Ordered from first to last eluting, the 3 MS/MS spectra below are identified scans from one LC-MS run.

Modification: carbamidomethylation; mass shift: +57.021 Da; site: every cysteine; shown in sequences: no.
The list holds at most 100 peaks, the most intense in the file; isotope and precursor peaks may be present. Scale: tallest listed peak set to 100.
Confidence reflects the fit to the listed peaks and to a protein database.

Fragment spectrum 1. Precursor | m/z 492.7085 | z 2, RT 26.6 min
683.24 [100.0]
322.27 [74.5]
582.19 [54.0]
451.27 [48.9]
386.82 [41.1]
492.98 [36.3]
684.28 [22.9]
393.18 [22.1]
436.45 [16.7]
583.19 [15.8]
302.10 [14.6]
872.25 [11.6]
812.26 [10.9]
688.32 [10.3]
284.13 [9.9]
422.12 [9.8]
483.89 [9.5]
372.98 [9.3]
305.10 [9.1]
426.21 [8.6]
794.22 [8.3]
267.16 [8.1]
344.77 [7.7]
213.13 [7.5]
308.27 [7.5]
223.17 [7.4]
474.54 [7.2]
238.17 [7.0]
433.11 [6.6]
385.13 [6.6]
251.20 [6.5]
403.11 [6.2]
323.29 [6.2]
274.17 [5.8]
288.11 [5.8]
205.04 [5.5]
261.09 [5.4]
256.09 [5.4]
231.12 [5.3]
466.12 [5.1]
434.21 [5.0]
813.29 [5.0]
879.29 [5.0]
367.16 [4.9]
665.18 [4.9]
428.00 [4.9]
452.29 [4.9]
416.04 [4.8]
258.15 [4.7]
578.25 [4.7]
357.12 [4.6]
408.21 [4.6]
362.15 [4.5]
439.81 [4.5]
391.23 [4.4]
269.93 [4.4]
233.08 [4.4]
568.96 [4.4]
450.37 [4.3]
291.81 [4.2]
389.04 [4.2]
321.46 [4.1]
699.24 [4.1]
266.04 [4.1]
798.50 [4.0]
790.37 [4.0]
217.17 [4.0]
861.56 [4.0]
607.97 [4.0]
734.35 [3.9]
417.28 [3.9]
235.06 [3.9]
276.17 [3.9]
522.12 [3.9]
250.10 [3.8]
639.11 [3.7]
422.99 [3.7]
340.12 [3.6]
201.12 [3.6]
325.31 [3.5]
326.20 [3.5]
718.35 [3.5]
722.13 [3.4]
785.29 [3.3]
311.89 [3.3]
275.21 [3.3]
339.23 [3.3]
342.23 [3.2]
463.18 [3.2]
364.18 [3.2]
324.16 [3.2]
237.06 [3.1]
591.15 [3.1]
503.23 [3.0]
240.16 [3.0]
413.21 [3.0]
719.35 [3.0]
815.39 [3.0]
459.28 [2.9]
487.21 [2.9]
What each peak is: 322.27 y2 +FR | 451.27 y3 +E | 582.19 y4 +M | 683.24 y5 +T | 812.26 y6 +E | 302.10 b3 +DGE | 403.11 b4 +T | 305.10 y2-NH3 | 426.21 y7-H2O^2 | 284.13 b3-H2O | 385.13 b4-H2O | 274.17 a3 | 483.89 p-H2O^2 | 452.29 y3+i | 583.19 y4+i | 684.28 y5+i | 813.29 y6+i
Proposed sequence: DGETMEFR, 99%
Mods: none | Elemental formula: C40H61N11O16S | Error: +0.6 ppm | Explained intensity: 45% | Backbone bonds with an ion: 5 of 7 | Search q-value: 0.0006 | Species: Bacillus subtilis

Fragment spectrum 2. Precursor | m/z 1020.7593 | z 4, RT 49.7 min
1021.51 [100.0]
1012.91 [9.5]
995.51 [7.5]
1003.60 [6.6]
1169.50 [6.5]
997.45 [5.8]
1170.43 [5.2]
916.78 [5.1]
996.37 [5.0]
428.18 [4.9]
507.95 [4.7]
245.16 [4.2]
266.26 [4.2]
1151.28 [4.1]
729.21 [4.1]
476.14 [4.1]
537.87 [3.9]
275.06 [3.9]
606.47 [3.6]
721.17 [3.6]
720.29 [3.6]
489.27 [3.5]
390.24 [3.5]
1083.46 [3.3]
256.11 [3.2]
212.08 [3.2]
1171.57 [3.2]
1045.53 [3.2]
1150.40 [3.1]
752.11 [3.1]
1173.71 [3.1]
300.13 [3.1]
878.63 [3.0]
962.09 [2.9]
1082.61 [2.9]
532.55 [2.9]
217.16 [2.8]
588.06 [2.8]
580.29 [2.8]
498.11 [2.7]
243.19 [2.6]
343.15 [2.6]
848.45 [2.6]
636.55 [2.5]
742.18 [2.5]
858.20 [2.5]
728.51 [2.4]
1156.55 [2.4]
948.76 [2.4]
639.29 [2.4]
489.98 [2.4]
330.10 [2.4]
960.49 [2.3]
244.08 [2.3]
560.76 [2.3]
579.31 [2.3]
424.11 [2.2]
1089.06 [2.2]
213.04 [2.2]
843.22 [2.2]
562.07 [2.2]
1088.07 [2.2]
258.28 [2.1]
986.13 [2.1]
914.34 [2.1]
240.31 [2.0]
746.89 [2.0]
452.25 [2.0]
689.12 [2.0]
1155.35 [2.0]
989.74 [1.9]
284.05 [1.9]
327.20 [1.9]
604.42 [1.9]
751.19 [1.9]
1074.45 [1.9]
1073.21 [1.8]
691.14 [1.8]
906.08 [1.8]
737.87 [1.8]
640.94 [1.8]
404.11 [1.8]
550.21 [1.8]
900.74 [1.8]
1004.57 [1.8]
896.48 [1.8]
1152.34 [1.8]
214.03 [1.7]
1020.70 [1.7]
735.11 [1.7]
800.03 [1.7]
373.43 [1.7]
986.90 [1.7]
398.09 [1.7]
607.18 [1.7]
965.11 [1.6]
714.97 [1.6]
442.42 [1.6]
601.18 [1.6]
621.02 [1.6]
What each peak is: 275.06 y2 +QK | 390.24 y3 +D | 489.27 y4 +V | 751.19 y6 +YV | 995.51 y8 +PF | 1082.61 y9 +S | 1169.50 y10 +S | 621.02 y11^2 +A | 735.11 y13^2 +DL | 330.10 b3 +VVM | 636.55 b11^2 | 728.51 b13^2 +PS | 916.78 b16^2 +VNY | 1150.40 b20^2 | 996.37 y8+i | 1170.43 y10+i
Proposed sequence: VVMSLYHQELAPSVNYKEPNPNTDLASSPFYVVDQK, 99%
Mods: none | Elemental formula: C184H279N45O58S | Error: +2.3 ppm | Explained intensity: 15% | Backbone bonds with an ion: 14 of 35 | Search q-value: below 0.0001 | Species: Bacillus subtilis

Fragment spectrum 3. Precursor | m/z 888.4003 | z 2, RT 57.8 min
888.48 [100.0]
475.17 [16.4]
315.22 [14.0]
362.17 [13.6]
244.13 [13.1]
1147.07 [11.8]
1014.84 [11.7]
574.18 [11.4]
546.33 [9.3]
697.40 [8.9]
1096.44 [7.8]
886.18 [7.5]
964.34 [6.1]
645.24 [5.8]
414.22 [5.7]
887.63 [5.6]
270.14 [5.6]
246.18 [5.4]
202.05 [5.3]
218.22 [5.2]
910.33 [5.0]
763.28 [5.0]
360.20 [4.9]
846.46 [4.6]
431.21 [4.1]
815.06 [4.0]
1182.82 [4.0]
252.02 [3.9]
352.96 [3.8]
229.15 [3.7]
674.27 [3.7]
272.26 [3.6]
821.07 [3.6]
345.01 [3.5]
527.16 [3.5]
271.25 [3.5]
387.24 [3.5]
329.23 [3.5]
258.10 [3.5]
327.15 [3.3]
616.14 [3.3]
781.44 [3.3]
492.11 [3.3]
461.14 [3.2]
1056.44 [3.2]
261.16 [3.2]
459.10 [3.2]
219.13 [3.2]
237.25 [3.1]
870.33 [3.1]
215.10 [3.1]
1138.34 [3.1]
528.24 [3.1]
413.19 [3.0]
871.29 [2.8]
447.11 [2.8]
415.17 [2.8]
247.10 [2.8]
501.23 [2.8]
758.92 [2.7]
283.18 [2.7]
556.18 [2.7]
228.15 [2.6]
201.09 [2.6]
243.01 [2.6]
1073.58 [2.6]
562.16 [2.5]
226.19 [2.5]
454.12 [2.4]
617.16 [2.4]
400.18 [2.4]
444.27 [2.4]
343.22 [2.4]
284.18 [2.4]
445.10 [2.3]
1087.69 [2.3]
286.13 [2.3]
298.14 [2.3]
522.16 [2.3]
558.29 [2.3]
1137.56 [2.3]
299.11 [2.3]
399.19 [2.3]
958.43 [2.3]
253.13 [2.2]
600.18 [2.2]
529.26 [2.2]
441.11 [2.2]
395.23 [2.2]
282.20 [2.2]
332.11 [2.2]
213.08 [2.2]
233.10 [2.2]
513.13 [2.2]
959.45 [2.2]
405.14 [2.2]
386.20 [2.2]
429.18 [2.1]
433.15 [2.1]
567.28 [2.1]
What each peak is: 387.24 y3 +IVR | 616.14 y5 +ND | 763.28 y6 +M[+15.9949] | 910.33 y7 +F | 1137.56 y9 +NL | 246.18 b2 +MN | 492.11 b4 +MD | 228.15 b2-H2O | 218.22 a2
Proposed sequence: MNMDFNLFM[+15.9949]NDIVR, 90%
Mods: oxidation on M9 | Elemental formula: C76H118N20O23S3 | Error: +1.1 ppm | Explained intensity: 7% | Backbone bonds with an ion: 7 of 13 | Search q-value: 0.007 | Species: Bacillus subtilis

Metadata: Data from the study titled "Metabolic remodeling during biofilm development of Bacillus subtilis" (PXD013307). This one is from Bacillus subtilis subsp. subtilis NCIB 3610 = ATCC 6051 = DSM 10. Experimental condition: strain: NCIB 3610; material: pellicle biofilm cells; time: 32 h. Protease for the digest: trypsin. Ion dissociation was performed by HCD. Fragment m/z values are accurate only to about 0.5.